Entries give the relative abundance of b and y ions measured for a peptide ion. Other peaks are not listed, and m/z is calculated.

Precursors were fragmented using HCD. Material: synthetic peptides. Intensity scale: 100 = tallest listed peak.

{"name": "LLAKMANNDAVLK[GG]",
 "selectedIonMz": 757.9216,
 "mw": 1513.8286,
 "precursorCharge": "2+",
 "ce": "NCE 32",
 "Mz": [227.175, 261.156, 298.213, 374.240, 426.307, 473.308, 486.253, 521.771, 544.345, 557.348, 628.385, 659.372, 887.458, 958.495, 971.498, 1042.535, 1141.603, 1254.688],
 "RelativeIntensity": [17, 100, 4, 83, 6, 5, 13, 3, 4, 8, 8, 3, 4, 4, 9, 18, 21, 8],
 "label": ["b2", "y1", "b3", "y2", "b4", "y3", "b9²⁺", "b10²⁺", "y4", "b5", "b6", "y5", "y7", "y8", "b9", "b10", "b11", "b12"]}

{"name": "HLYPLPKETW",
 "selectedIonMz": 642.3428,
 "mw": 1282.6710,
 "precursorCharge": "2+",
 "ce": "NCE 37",
 "Mz": [205.097, 251.150, 306.145, 414.214, 435.187, 489.774, 511.266, 563.282, 624.350, 660.335, 773.419, 849.498, 870.472, 1033.535],
 "RelativeIntensity": [27, 100, 16, 37, 2, 2, 4, 7, 22, 58, 4, 1, 7, 8],
 "label": ["y1", "b2", "y2", "b3", "y3", "b8²⁺", "b4", "y4", "b5", "y5", "y6", "b7", "y7", "y8"]}

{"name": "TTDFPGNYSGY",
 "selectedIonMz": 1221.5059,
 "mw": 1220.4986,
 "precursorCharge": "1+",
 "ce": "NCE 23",
 "Mz": [465.198, 562.251, 619.272, 733.315, 757.315, 896.378, 904.384, 983.411, 1019.411, 1040.432],
 "RelativeIntensity": [2, 2, 1, 8, 100, 22, 14, 11, 4, 6],
 "label": ["b4", "b5", "b6", "b7", "y7", "b8", "y8", "b9", "y9", "b10"]}

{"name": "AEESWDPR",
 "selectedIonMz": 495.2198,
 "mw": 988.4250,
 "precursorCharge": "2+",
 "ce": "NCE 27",
 "Mz": [175.119, 201.087, 272.172, 330.130, 387.199, 417.162, 573.278, 660.310, 718.268, 789.353, 918.395],
 "RelativeIntensity": [8, 37, 100, 6, 6, 3, 8, 21, 2, 37, 1],
 "label": ["y1", "b2", "y2", "b3", "y3", "b4", "y4", "y5", "b6", "y6", "y7"]}

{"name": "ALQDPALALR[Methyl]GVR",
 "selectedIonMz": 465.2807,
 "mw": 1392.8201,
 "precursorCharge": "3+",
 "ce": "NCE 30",
 "Mz": [175.119, 185.128, 331.209, 343.227, 399.769, 435.288, 483.814, 541.327, 605.357, 661.899],
 "RelativeIntensity": [3, 7, 1, 2, 2, 4, 100, 22, 35, 2],
 "label": ["y1", "b2", "y3", "y6²⁺", "y7²⁺", "y8²⁺", "y9²⁺", "y10²⁺", "y11²⁺", "y12²⁺"]}

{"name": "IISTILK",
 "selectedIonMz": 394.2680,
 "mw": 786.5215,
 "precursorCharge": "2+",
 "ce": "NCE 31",
 "Mz": [147.113, 227.175, 260.197, 373.281, 415.255, 474.329, 528.339, 561.361, 674.445],
 "RelativeIntensity": [12, 15, 36, 10, 11, 7, 2, 100, 43],
 "label": ["y1", "b2", "y2", "y3", "b4", "y4", "b5", "y5", "y6"]}

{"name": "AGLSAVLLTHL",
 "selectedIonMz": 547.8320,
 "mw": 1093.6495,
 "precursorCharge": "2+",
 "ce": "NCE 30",
 "Mz": [129.066, 242.150, 269.161, 329.182, 370.208, 400.219, 483.293, 499.287, 596.377, 695.445, 766.482, 853.514, 1023.620],
 "RelativeIntensity": [7, 33, 66, 27, 47, 15, 49, 14, 86, 78, 65, 100, 11],
 "label": ["b2", "b3", "y2", "b4", "y3", "b5", "y4", "b6", "y5", "y6", "y7", "y8", "y10"]}

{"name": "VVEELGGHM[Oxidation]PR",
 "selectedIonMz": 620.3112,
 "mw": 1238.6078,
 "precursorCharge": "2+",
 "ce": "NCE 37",
 "Mz": [175.119, 199.144, 272.172, 307.147, 328.187, 335.658, 392.200, 419.207, 457.229, 521.243, 556.266, 570.777, 613.287, 670.309, 783.393, 912.436, 1041.478],
 "RelativeIntensity": [7, 94, 33, 6, 35, 12, 22, 14, 17, 13, 12, 12, 19, 100, 42, 25, 43],
 "label": ["y1", "b2", "y2", "y5²⁺", "b3", "y6²⁺", "y7²⁺", "y3", "b4", "y9²⁺", "y4", "y10²⁺", "y5", "y6", "y7", "y8", "y9"]}

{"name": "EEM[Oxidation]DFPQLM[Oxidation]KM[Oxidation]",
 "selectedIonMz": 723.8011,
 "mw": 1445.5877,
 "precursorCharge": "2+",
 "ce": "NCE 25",
 "Mz": [166.053, 259.092, 294.148, 390.193, 406.128, 441.184, 463.727, 521.155, 554.268, 594.759, 659.280, 668.223, 682.326, 779.379, 893.335, 926.447, 1006.419, 1041.474, 1153.454, 1188.510],
 "RelativeIntensity": [8, 4, 23, 3, 3, 20, 2, 6, 17, 10, 1, 12, 5, 100, 2, 10, 3, 9, 2, 3],
 "label": ["y1", "b2", "y2", "y6²⁺", "b3", "y3", "y7²⁺", "b4", "y4", "y9²⁺", "y10²⁺", "b5", "y5", "y6", "b7", "y7", "b8", "y8", "b9", "y9"]}

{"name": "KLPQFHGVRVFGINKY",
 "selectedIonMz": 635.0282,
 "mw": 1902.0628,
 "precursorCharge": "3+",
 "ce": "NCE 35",
 "Mz": [182.081, 242.186, 310.176, 339.239, 424.219, 594.325, 645.359, 683.891, 718.893, 740.433, 782.923, 797.454, 831.449, 1152.652, 1289.711],
 "RelativeIntensity": [94, 44, 56, 6, 17, 6, 17, 17, 17, 6, 11, 17, 100, 11, 6],
 "label": ["y1", "b2", "y2", "b3", "y3", "y5", "y11²⁺", "b12²⁺", "y12²⁺", "b13²⁺", "y13²⁺", "b14²⁺", "y14²⁺", "y10", "y11"]}

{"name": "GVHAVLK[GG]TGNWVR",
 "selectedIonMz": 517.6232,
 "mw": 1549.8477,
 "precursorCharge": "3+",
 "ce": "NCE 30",
 "Mz": [157.097, 175.119, 274.187, 294.156, 365.193, 366.693, 410.245, 460.267, 460.769, 464.262, 487.762, 544.304, 574.310, 577.346, 631.331, 697.886, 732.379, 819.484, 974.517],
 "RelativeIntensity": [2, 18, 13, 26, 28, 4, 9, 31, 4, 45, 10, 6, 27, 40, 87, 6, 100, 4, 7],
 "label": ["b2", "y1", "y2", "b3", "b4", "y6²⁺", "b7²⁺", "y3", "b8²⁺", "b5", "y7²⁺", "y8²⁺", "y4", "b6", "y5", "y11²⁺", "y6", "b7", "y7"]}